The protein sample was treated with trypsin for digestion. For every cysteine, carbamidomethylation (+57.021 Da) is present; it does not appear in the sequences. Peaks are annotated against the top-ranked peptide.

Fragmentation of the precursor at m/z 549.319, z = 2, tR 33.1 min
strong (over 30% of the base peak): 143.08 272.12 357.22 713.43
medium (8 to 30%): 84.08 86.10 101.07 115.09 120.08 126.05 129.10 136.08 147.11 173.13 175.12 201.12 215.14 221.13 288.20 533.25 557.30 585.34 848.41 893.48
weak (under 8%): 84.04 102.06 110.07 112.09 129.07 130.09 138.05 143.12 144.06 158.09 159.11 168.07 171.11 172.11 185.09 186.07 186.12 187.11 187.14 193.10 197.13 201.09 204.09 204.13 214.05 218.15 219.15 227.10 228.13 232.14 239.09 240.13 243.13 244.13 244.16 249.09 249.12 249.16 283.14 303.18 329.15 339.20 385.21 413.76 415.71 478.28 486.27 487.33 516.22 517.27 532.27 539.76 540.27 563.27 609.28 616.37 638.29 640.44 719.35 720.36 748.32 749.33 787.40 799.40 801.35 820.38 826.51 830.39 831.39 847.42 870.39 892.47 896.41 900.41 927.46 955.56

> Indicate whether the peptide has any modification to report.
No, none.

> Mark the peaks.
immonium E-H2O (84.04), immonium K-NH3 (84.08), immonium L/I (86.10), immonium E (102.06), immonium R-NH3 (112.09), a2 (115.09), y1-H2O (129.10), y1-NH3 (130.09), b2 (143.08), y1 (147.11), internal AE (201.09), internal EI-CO (215.14), internal PE (227.10), internal EI (243.13), a3 (244.13), b3 (272.12), y6++ (357.22), b4 (385.21), y7++ (413.76), y8++ (478.28), y4 (487.33), y5 (616.37), y6 (713.43), y7 (826.51), y8 (955.56)

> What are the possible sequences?
AAEIPEAIRK (confidence 99%)

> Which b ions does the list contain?
b2, b3 and b4.